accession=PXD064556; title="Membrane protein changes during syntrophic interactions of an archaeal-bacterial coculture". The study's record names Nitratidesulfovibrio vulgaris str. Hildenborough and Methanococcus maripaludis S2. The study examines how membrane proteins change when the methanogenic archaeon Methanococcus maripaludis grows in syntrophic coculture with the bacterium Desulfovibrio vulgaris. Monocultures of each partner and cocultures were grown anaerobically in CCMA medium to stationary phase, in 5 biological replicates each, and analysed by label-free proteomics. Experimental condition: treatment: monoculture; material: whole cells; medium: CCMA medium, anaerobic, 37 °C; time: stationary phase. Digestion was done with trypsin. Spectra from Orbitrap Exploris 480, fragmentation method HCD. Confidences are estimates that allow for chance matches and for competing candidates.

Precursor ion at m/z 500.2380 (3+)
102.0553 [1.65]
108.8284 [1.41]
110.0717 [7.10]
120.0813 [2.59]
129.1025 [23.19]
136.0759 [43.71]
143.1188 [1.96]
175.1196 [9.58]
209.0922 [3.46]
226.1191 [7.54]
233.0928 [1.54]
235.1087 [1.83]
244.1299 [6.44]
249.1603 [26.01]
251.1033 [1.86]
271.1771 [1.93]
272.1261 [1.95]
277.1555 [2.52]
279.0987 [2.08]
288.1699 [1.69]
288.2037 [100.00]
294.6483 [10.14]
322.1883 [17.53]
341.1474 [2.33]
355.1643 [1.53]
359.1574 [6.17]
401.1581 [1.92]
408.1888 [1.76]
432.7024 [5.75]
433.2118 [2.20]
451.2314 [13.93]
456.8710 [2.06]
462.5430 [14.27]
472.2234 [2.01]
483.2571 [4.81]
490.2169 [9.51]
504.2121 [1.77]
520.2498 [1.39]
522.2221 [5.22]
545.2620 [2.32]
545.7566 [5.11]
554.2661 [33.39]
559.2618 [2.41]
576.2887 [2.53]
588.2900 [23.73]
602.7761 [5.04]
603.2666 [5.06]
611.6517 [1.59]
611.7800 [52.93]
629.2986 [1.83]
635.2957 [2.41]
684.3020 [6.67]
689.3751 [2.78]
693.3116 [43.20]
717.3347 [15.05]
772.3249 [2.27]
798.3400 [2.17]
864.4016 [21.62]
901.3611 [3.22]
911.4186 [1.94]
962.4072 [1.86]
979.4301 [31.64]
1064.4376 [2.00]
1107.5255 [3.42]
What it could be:
- LYDKDFEHEFR (0.99)
Mods: none
Formula: C69H95N17O21
Error: +2.2 ppm
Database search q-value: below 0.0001
Species: Methanococcus maripaludis
Stretches of unproven order: none
Marked peaks:
175.12  y1 +R
322.19  y2 +F
451.23  y3 +E
226.12  y3++
588.29  y4 +H
294.65  y4++
717.33  y5 +E
864.40  y6 +F
432.70  y6++
979.43  y7 +D
490.22  y7++
1107.53  y8 +K
554.27  y8++
611.78  y9++ +D
408.19  y9+++
693.31  y10++ +Y
462.54  y10+++
277.16  b2 +LY
911.42  b7
962.41  y7-NH3
545.26  y8-H2O++
545.76  y8-NH3++
602.78  y9-H2O++
603.27  y9-NH3++
684.30  y10-H2O++
249.16  a2
244.13  internal-DK
251.10  internal-YD-CO
279.10  internal-YD
359.16  internal-DKD
522.22  internal-YDKD
102.06  imm. E
110.07  imm. H
120.08  imm. F
136.08  imm. Y